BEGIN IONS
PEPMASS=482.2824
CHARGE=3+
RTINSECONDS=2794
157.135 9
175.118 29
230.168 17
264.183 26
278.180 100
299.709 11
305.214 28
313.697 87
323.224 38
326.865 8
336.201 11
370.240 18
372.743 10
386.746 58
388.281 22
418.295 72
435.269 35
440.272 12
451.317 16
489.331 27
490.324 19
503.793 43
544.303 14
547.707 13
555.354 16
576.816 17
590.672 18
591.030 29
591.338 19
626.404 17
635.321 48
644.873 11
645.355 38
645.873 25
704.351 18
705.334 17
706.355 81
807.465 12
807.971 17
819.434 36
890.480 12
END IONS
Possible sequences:
- [TMTpro]-LHALAGFQQR (good)
Modifications: a TMTpro tag on the N-terminus | Chemical formula: C59[13C]7H106N18[15N]2O16 | Calculated monoisotopic mass: 1443.8271 Da | Explained intensity: 46% | Precursor neutral mass: 1443.825 Da
Peak identities: b2++ 278.180 | b3++ 313.697 | y6 706.355 | b1 418.295 | y5 635.321 | y7 819.434 | y1 175.118 | tag ion 305.214 | b4++ 370.240 | b2 555.354 | y8 890.480

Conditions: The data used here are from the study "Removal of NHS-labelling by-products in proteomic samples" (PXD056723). The study's record names Homo sapiens and Bos taurus. Experimental condition: strain: Expi293; material: cell line tryptic peptides; treatment: Tris quench. Proteolysis was carried out with trypsin. The peptide ions were fragmented by HCD; the mass spectrometer was Orbitrap Ascend.